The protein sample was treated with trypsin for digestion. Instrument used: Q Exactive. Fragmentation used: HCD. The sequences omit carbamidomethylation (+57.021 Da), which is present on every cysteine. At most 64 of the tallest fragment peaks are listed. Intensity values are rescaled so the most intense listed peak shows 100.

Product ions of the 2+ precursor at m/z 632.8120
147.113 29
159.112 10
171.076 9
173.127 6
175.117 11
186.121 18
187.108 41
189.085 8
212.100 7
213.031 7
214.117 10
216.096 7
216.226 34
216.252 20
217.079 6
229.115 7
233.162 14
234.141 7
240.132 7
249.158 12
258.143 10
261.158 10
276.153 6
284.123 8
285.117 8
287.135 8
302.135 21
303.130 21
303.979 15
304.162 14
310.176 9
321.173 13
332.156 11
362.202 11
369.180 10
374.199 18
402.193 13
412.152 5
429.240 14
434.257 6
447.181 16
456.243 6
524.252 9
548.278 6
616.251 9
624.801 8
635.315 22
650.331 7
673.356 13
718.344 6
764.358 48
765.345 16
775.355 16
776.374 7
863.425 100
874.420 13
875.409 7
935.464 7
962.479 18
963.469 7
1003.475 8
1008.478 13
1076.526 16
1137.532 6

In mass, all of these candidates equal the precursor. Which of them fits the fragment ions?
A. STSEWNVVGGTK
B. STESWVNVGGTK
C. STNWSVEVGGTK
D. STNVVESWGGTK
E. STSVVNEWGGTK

The answer is D.

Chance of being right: 99%
Interpreted peaks:
* 863.425 = y8+
* 764.358 = y7+
* 147.113 = y1+
* 635.315 = y6+
* 303.130 = b3+
* 374.199 = a4+
* 962.479 = y9+
* 1076.526 = y10+
* 402.193 = b4+
* 362.202 = y4+
* 171.076 = b2-H2O+
* 189.085 = b2+
* 285.117 = b3-H2O+
* 216.096 = internal GGT
* 548.278 = y5+